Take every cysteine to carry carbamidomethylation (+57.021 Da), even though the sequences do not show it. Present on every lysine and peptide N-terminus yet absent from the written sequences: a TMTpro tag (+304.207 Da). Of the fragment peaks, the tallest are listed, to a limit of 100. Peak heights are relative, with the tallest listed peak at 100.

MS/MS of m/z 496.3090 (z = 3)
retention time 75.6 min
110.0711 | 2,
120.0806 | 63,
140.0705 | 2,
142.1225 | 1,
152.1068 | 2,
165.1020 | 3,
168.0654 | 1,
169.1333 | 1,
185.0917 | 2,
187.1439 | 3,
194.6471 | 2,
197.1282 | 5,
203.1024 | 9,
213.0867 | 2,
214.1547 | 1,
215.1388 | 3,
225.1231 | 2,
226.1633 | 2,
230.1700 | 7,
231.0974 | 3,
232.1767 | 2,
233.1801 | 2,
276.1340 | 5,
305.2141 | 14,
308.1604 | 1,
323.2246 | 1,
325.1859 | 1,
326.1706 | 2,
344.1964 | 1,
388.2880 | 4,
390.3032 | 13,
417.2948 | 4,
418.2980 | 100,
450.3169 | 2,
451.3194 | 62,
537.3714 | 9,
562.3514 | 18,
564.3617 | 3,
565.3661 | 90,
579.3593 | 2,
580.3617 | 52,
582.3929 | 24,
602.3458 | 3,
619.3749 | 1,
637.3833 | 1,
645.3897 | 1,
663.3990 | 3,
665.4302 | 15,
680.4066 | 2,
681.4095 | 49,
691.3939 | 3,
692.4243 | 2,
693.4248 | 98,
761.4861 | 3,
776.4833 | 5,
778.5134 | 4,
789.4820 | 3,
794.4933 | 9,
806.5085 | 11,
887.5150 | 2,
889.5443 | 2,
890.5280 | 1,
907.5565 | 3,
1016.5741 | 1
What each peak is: [(451.32, "y(1) +K"), (226.16, "y(1)++"), (580.36, "y(2) +E"), (681.41, "y(3) +T"), (794.49, "y(4) +L"), (418.30, "b(1) +L"), (565.37, "b(2) +F"), (693.42, "b(3) +Q"), (806.51, "b(4) +L"), (907.56, "b(5) +T"), (562.35, "y(2)-H2O"), (663.40, "y(3)-H2O"), (776.48, "y(4)-H2O"), (789.48, "b(4)-NH3"), (889.54, "b(5)-H2O"), (890.53, "b(5)-NH3"), (390.30, "a(1)"), (537.37, "a(2)"), (665.43, "a(3)"), (778.51, "a(4)"), (187.14, "internal LT-CO"), (197.13, "internal LT-H2O"), (203.10, "internal TE-CO"), (213.09, "internal TE-H2O"), (215.14, "internal LT"), (231.10, "internal TE"), (276.13, "internal FQ"), (120.08, "immonium F"), (305.21, "cleaved tag")]
Interpretation: LFQLTEK
Match confidence: very strong, 99%
Modified residues: only the fixed ones | Chemical formula: C57[13C]14H117N11[15N]4O18 | Monoisotopic mass: 1485.9052 Da | Matched intensity: 87% | Backbone bonds with an ion: 6 of 6 | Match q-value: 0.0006

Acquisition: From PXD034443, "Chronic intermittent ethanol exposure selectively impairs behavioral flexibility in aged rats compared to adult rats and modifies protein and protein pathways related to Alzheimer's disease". The sample under study is from Rattus norvegicus. Conditions of this sample: material: hippocampus; time: young adult (8 weeks old at start); tmt mix: ethanol gavage and water gavage rats; fraction: 18. The peptides come from proteins digested with trypsin. Data were collected on Q Exactive HF.